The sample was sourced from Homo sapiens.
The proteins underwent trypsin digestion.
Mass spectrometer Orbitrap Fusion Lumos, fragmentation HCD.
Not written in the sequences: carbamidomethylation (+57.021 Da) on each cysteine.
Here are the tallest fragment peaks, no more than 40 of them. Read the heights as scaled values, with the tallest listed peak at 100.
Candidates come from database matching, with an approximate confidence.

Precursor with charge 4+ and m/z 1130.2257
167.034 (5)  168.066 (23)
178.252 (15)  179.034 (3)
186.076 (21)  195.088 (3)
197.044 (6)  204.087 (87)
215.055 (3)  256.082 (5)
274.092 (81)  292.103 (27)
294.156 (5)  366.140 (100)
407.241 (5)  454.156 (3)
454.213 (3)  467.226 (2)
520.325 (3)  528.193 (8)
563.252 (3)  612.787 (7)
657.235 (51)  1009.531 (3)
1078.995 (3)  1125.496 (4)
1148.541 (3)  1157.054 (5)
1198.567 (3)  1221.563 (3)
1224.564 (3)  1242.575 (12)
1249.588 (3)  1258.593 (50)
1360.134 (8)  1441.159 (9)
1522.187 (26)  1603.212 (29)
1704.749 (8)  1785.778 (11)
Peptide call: HGVIISSTVDTYEN[Glycan:HexNAc4Hex5NeuAc2]GSSVEYR
Match confidence: strong, 90%
Modified residues: an N-glycan of composition HexNAc4Hex5NeuAc2 on N14
Chemical formula: C183H289N33O98
Monoisotopic mass: 4516.8645 Da
Intensity explained: 84%
Bonds covered: 6 of 20
Protein match: Coagulation factor XIII B chain (F13B, P05160)
Neutral mass: 4516.874 Da
Peaks accounted for: 168.07 is HexNAc-2H2O oxonium, 186.08 is HexNAc-H2O oxonium, 195.09 is b2, 204.09 is HexNAc oxonium, 274.09 is NeuAc-H2O oxonium, 292.10 is NeuAc oxonium, 294.16 is b3, 366.14 is HexHexNAc oxonium, 407.24 is b4, 467.23 is y3, 520.33 is b5, 528.19 is Hex2HexNAc oxonium, 657.24 is HexHexNAcNeuAc oxonium, 1009.53 is b10, 1157.05 is Y0^2+, 1258.59 is Y1^2+, 1360.13 is Y2^2+, 1441.16 is Y3^2+, 1522.19 is Y4^2+, 1603.21 is Y5^2+